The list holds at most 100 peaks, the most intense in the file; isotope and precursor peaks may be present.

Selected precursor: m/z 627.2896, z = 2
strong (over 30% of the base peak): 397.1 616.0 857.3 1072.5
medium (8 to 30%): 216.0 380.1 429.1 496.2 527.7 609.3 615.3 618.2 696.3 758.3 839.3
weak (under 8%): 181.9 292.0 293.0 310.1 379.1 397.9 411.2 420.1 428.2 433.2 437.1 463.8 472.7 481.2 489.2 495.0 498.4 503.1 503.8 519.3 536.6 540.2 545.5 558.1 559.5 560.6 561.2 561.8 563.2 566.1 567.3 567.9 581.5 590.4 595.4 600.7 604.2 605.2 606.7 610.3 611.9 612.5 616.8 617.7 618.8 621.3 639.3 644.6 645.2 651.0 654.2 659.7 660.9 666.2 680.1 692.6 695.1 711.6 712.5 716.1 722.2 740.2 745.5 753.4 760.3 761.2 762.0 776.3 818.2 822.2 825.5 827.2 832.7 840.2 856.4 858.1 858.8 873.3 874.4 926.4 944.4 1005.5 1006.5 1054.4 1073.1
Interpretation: EPCVESLVSQY
Match confidence: 0.99
Mods: none
Calculated monoisotopic mass: 1252.5646 Da
Matched intensity: 63%
Cleavages seen: 7 of 10
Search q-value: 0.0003
Protein match: Apolipoprotein A-II (APOA2, P02652)
Protein positions: 27-37
Specificity: one end was not made by the enzyme
Fragment ions:
  181.9 y1
  292.0 y2-H2O
  310.1 y2
  380.1 y3-NH3
  397.1 y3
  411.2 b4-H2O
  429.1 b4
  496.2 y4
  540.2 b5-H2O
  558.1 b5
  609.3 y5
  610.3 y5 M+1
  618.2 prec-H2O++
  696.3 y6
  740.2 b7-H2O
  758.3 b7
  825.5 y7
  839.3 b8-H2O
  840.2 b8-H2O M+1
  857.3 b8
  926.4 b9-H2O
  944.4 b9
  1054.4 b10-H2O
  1072.5 b10

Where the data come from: Derived from Homo sapiens. The proteins were cleaved with trypsin. Instrument of acquisition: LTQ Orbitrap Velos. Expect fragment mass errors of up to 0.5 m/z.